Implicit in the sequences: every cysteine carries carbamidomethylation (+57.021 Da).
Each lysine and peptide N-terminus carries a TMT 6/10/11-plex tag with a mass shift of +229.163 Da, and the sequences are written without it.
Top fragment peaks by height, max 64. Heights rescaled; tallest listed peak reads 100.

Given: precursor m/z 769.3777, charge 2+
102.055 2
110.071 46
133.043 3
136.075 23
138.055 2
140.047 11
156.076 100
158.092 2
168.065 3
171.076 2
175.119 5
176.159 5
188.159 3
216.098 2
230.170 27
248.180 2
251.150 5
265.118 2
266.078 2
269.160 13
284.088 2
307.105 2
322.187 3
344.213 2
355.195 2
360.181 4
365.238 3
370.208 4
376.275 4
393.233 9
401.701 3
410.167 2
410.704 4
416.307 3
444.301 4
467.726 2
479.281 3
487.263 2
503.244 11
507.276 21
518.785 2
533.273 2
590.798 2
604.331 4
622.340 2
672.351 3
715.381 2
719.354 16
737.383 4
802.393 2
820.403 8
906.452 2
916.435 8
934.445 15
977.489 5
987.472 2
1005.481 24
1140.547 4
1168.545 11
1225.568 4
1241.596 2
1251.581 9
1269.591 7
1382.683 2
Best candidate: YNPDTNAYTLH
Confidence in the match: 0.99
PTMs: only the fixed ones
Elemental formula: C66[13C]4H101N16[15N]O22
Theoretical neutral mass: 1536.7412 Da
Precursor error: -0.2 ppm
Share of listed intensity explained: 78%
Bond coverage: 10 of 10
From protein: Death domain-containing protein (NEMVEDRAFT_v1g246634, A7SPQ9)
Specificity: one end was not made by the enzyme
Residues whose order the peaks leave open: none
Marked peaks: imm. H 110.071; imm. Y 136.075; y1 156.076; int TN 216.098; intact tag 230.170; y2-H2O 251.150; int YT 265.118; y2 269.160; a1 365.238; y3 370.208; b1 393.233; a2 479.281; b2 507.276; y4 533.273; b3 604.331; b4 719.354; b5-H2O 802.393; b5 820.403; a6 906.452; b6-H2O 916.435; b6 934.445; a7 977.489; b7-H2O 987.472; b7 1005.481; a8 1140.547; b8 1168.545; a9 1241.596; b9-H2O 1251.581; b9 1269.591; b10 1382.683

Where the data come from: This one is from Nematostella vectensis. Experimental condition: material: decellularized mesoglea (extracellular matrix). Digested with trypsin. Acquired on Q Exactive.